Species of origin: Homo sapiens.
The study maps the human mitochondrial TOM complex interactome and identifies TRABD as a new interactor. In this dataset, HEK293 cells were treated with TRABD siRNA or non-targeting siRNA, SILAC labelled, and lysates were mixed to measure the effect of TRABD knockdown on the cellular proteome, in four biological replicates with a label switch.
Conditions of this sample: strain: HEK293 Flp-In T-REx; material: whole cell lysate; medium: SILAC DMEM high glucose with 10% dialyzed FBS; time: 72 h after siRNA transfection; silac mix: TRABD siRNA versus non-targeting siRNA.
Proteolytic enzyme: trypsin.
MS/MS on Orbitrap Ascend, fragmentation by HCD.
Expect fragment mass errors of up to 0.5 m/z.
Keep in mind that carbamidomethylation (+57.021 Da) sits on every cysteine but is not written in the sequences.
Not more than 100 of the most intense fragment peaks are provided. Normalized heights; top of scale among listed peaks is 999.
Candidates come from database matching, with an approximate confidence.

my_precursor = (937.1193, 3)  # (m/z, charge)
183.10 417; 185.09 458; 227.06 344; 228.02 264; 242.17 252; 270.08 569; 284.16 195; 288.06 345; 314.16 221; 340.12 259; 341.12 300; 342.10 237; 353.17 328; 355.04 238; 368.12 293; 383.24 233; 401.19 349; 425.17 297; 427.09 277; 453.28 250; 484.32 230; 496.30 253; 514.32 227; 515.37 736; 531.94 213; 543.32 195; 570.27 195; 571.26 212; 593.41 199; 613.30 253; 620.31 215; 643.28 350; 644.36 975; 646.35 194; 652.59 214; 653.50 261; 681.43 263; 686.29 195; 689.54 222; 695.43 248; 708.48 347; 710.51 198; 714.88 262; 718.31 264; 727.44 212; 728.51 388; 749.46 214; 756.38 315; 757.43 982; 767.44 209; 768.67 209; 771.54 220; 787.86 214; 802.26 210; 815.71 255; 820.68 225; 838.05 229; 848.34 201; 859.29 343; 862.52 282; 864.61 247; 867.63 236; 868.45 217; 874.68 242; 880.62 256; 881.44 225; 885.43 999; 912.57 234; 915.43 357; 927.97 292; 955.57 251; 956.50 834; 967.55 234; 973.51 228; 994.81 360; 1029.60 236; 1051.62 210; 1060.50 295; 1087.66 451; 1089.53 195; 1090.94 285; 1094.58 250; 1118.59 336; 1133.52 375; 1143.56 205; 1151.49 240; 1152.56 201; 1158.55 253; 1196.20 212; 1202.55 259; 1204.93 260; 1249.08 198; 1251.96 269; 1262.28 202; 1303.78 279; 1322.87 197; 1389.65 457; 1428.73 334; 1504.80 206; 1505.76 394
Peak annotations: 185.09 (y1 +R(+10)) | 284.16 (y2 +V) | 515.37 (y4 +AC) | 644.36 (y5 +E) | 757.43 (y6 +L) | 885.43 (y7 +Q) | 956.50 (y8 +A) | 1087.66 (y9 +M) | 1202.55 (y10 +D) | 1303.78 (y11 +T) | 652.59 (y11 2+) | 973.51 (y16 2+) | 1090.94 (y18 2+ +VK(+8)) | 288.06 (b3 +SSI) | 401.19 (b4 +L) | 514.32 (b5 +L) | 728.51 (b7 +DV) | 864.61 (b8 +K(+8)) | 689.54 (b12 2+) | 270.08 (b3-H2O) | 383.24 (b4-H2O) | 496.30 (b5-H2O) | 710.51 (b7-H2O)
Best candidate: SSILLDVK(+8)PWDDETDMAQLEACVR(+10) 0.99
Modified residues: a heavy SILAC label on K8 and a heavy SILAC label on R24; Intensity explained: 33%; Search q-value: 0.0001; Protein: Elongation factor 1-delta (EEF1D, P29692); Residues: 196-219; Species: Homo sapiens; Neutral mass: 2808.336 Da; Order not fixed by the main ion series: S1-I3, P9-D12, A21-C22